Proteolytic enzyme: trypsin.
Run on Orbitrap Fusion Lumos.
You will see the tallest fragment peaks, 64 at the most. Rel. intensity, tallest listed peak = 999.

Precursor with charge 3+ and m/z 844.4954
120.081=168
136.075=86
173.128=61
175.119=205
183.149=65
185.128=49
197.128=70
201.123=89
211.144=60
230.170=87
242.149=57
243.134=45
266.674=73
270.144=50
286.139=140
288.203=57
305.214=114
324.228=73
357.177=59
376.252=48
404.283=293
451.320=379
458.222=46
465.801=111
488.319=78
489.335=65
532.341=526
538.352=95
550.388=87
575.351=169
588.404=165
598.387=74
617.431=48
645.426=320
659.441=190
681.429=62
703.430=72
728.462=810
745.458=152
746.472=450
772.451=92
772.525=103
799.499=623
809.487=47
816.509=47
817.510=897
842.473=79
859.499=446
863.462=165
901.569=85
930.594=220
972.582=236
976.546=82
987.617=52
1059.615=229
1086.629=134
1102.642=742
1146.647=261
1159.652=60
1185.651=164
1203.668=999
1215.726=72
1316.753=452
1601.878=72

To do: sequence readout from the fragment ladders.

The precursor is at m/z 844.4954, its charge is 3+, and its neutral mass is 2530.464 Da.

y ions in order from the C-terminus, measured from water plus a proton (19.018):
y1 175.119: +156.101 = R
y2 288.203: +113.084 = L/I
y4 488.319: +200.116 = a gap that fits L/I + S, or T + V (order open)
y5 575.351: +87.032 = S
y7 745.458: +170.107 = a gap that fits A + V, or G + L/I (order open)
y8 859.499: +114.041 = N
y9 972.582: +113.083 = L/I
y10 1059.615: +87.033 = S
y11 1146.647: +87.032 = S
y12 1203.668: +57.021 = G
y13 1316.753: +113.085 = L/I
y(n) 1601.878: +285.125 = a gap that fits E + R (order open)
From the last y ion up to MH+: 929.59 = unidentified residues

b ions in order from the N-terminus, measured from a proton (1.007):
b1 404.283: +403.276 = V with the terminal +304.21
b2 532.341: +128.058 = Q
b3 645.426: +113.085 = L/I
b4 746.472: +101.046 = T
b5 817.510: +71.038 = A
b6 930.594: +113.084 = L/I
b7 987.617: +57.023 = G
b8 1102.642: +115.025 = D
b9 1215.726: +113.084 = L/I

The steps fix [TMTpro]-VQLTALGDLLGSSLN{170.107}S{200.116}LR, where a mass stands for residues that they leave open. L stands for leucine or isoleucine, which have the same mass.

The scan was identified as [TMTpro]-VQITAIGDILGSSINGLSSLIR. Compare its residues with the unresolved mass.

Gap 170.107 -> GL (170.106)
Gap 200.116 -> SL (200.116)
Calculated mass 2530.465 Da; observed 2530.464 Da.

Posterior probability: 99%
Explained peaks: 1203.668 = y12, 817.510 = b5, 728.462 = b4-H2O, 1102.642 = b8, 799.499 = b5-H2O, 532.341 = b2, 1316.753 = y13, 746.472 = b4, 859.499 = y8, 645.426 = b3, 404.283 = b1, 1146.647 = y11, 972.582 = y9, 1059.615 = y10, 930.594 = b6, 175.119 = y1, 575.351 = y5, 1185.651 = y12-H2O, 745.458 = y7, 286.139 = internal-IGD, 305.214 = intact tag, 201.123 = internal-SI, 842.473 = y8-NH3, 488.319 = y4, 1601.878 = y16, 1215.726 = b9, 173.128 = internal-SI-CO, 357.177 = internal-AIGD, 288.203 = y2, 242.149 = internal-QI, 987.617 = b7, 185.128 = internal-AI, 617.431 = a3
Further peaks fit a co-eluting peptide: [TMTpro]-GLLALEGELTPILVQMVK[TMTpro], 3+, precursor 844.85. Ions: 451.320 = y1, 550.388 = y2, 588.404 = b3, 659.441 = b4, 681.429 = y3, 772.525 = b5, 809.487 = y4, 901.569 = b6